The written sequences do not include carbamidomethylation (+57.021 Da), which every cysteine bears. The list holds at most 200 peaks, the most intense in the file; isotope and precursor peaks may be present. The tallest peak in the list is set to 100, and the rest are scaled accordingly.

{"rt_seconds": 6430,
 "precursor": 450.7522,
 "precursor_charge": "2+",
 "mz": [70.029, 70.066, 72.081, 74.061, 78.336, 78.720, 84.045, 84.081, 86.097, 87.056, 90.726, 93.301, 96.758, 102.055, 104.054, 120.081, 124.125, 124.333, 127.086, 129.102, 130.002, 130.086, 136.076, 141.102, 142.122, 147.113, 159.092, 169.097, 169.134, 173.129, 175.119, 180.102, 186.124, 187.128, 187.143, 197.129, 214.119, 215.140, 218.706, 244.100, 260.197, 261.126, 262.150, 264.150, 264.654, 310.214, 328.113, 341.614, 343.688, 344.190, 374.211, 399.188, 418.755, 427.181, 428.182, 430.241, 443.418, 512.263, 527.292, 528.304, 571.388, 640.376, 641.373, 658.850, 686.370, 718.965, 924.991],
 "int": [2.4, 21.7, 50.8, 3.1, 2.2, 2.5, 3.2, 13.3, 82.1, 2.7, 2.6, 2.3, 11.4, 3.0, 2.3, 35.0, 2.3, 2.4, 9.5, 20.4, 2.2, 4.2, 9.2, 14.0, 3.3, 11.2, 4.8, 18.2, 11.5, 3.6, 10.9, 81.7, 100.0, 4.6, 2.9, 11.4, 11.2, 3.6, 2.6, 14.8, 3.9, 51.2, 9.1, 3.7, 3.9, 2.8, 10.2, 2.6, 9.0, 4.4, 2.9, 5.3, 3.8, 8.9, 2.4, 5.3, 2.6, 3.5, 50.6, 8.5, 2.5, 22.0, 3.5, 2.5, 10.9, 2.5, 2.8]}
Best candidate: LM[+15.9949]LPPSAR - very high
PTMs: oxidation on M2; Chemical formula: C39H69N11O11S; Intensity explained: 32%; Cleavages seen: 4 of 7; Neutral mass: 899.490 Da; Residues whose order the peaks leave open: L1-M2, P5-A7
Fragment assignments: Imm-P 70.07, Imm-L/I 86.10, Imm-M 104.05, y1 175.12, b2-CH4SO 197.13, b2 261.13, y5++ 264.15, b3-CH4SO 310.21, b3 374.21, parent-CH4SO++ 418.76, y4 430.24, y5 527.29, y6 640.38

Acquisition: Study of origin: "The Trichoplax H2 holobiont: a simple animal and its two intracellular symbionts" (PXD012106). Sample source (organism): Trichoplax sp. H2. Recorded for this sample: material: whole animals. Digestion protease: trypsin. Tandem mass spectra were obtained on Q Exactive by means of HCD fragmentation.